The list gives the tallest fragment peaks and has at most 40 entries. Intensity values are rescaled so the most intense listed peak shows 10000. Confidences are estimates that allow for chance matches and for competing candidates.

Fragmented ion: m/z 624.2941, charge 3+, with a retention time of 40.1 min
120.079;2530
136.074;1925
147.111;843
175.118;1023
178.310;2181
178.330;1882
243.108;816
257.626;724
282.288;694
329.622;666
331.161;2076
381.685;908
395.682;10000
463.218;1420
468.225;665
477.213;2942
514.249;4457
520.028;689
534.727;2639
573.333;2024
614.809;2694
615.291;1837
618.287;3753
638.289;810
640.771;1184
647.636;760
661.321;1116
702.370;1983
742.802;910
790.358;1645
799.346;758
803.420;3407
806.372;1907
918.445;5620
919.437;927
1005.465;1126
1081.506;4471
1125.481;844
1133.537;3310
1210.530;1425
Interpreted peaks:
m/z 175.118: y1 +R
m/z 573.333: y5
m/z 702.370: y6 +E
m/z 803.420: y7 +T
m/z 918.445: y8 +D
m/z 1081.506: y9 +Y
m/z 514.249: b4
m/z 257.626: b4++
m/z 661.321: b5 +F
m/z 331.161: b5++
m/z 790.358: b6 +E
m/z 395.682: b6++
m/z 477.213: b7++ +Y
m/z 534.727: b8++ +D
m/z 742.802: b12++
m/z 799.346: b13++ +I
m/z 640.771: b10-H2O++
m/z 618.287: p-H2O+++
m/z 120.079: immonium F
m/z 136.074: immonium Y
Rank 1: RYGHFEYDTEGEIVR
Confidence: 99%
Mods: none | Formula: C83H119N23O27 | Matched intensity: 68% | Cleavages seen: 10 of 14 | Precursor neutral mass: 1869.860 Da | Residues whose order the peaks leave open: R1-H4, G11-E12

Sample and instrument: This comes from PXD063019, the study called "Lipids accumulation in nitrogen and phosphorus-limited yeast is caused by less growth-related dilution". The study's record names Yarrowia lipolytica and Rhodotorula toruloides. Proteins were proteolysed with trypsin. Acquired with HCD fragmentation.